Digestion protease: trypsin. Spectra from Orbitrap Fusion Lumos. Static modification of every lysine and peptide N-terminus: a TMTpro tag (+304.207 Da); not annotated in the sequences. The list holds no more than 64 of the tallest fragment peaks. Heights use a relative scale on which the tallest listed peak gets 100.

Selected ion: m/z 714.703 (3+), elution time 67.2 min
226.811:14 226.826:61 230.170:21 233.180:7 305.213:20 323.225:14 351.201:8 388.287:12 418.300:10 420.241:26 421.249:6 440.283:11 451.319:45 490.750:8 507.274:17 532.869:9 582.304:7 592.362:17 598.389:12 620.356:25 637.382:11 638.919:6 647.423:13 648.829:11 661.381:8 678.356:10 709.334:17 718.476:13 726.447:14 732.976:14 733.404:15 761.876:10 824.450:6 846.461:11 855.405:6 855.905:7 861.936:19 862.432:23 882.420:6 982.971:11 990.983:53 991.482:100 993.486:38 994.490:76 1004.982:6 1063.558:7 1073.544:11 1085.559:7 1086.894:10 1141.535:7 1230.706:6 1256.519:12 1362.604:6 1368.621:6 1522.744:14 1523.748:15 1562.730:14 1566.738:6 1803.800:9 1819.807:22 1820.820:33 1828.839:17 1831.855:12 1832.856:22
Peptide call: DSLPEGVYNDQFK with a sodium ion in place of a proton (+21.982 Da) (unlocalised)
Confidence: 90%
Measured neutral mass: 2141.087 Da
Peak annotations: intact tag = 305.213, b1 = 420.241, y1 = 451.319, b2 = 507.274, a3 = 592.362, y2 = 598.389, b3 = 620.356, y8^2+ = 648.829, y3 = 726.447, y10^2+ = 761.876, y12^2+ = 861.936, y12^2+ isotope = 862.432, y10 = 1522.744, y10 isotope = 1523.748